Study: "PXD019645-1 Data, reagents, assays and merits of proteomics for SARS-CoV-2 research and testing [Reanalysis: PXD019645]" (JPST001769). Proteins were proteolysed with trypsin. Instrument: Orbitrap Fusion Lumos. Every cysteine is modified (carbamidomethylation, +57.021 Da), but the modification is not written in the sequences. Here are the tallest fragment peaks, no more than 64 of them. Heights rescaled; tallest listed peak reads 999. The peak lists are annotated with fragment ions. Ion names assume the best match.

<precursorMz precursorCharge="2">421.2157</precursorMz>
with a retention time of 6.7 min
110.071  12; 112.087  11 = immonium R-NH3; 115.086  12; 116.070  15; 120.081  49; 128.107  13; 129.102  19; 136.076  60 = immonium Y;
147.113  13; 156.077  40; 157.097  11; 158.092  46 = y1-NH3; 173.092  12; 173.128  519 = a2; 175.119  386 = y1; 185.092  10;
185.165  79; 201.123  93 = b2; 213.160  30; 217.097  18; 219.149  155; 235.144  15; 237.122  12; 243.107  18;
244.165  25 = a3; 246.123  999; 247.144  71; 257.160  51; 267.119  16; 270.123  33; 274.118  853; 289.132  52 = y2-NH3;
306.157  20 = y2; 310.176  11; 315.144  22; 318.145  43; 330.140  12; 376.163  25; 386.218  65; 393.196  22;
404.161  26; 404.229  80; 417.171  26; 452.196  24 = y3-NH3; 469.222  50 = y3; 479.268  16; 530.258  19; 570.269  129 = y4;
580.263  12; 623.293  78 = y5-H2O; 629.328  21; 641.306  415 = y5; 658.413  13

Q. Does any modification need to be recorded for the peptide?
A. Negative.

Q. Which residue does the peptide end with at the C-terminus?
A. Arginine, i.e. R.

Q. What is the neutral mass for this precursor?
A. 840.417 Da, calculated as (m/z − 1.00728) × 2.

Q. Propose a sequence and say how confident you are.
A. SLATYMR - high

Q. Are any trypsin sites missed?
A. No.

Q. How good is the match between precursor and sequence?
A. The mass error is +0.6 ppm, as the calculated m/z is 421.2155.

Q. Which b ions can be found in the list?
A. b2.